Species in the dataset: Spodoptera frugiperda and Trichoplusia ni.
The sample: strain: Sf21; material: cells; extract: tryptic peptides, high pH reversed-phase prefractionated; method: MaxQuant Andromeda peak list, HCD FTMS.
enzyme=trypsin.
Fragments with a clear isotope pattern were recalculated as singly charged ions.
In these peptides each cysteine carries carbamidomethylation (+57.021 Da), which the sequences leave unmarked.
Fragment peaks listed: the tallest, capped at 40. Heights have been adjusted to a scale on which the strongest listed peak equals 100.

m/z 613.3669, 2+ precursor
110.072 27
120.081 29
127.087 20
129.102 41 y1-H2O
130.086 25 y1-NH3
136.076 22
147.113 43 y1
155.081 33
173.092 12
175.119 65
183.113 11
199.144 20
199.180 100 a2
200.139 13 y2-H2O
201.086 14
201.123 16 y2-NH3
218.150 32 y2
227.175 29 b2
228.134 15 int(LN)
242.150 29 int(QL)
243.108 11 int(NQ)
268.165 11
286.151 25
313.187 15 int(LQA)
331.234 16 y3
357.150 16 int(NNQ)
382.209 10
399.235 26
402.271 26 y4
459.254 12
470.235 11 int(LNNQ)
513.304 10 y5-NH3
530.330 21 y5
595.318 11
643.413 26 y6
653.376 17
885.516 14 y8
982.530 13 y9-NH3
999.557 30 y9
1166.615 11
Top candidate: ILNNQLQALAK, probability 99%
Modified residues: none
Precursor mass error: +0.2 ppm
Intensity explained: 59%
Bonds covered: 8 of 10
Protein match: Cyclin-dependent kinase 2-interacting protein (LOC118268730, A0A9R0EJR7)
Location: 101-111
Measured neutral mass: 1224.719 Da